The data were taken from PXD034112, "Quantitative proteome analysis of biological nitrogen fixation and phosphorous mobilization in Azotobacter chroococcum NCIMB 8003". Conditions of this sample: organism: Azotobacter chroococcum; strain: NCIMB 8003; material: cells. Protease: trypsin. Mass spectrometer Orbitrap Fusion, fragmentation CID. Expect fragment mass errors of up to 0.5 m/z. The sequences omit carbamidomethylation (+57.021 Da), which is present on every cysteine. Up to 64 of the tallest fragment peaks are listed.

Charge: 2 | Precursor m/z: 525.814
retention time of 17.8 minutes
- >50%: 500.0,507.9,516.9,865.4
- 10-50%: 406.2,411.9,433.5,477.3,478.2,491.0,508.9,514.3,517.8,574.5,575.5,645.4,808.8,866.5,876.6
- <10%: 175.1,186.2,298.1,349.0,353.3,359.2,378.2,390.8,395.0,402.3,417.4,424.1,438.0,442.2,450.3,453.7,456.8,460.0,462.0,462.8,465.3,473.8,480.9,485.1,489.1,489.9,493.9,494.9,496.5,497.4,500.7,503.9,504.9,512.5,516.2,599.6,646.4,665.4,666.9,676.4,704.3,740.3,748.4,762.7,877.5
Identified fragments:
ion	m/z
y1 +R	175.1
y5	574.5
y6 +A	645.4
y7 +Y	808.8
y8 +G	865.4
y8^2	433.5
b2 +GK	186.2
b4 +GY	406.2
b5 +A	477.3
b8 +GTI	748.4
b9 +K	876.6
a4	378.2
precursor-H2O^2	516.9
y5 iso1	575.5
y6 iso1	646.4
y8 iso1	866.5
b9 iso1	877.5
Suggested sequence: GKGYAGTIKR
Estimated confidence: 99%
Molecular formula: C46H79N15O13
Share of listed intensity explained: 45%
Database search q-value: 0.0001
Observed mass: 1049.613 Da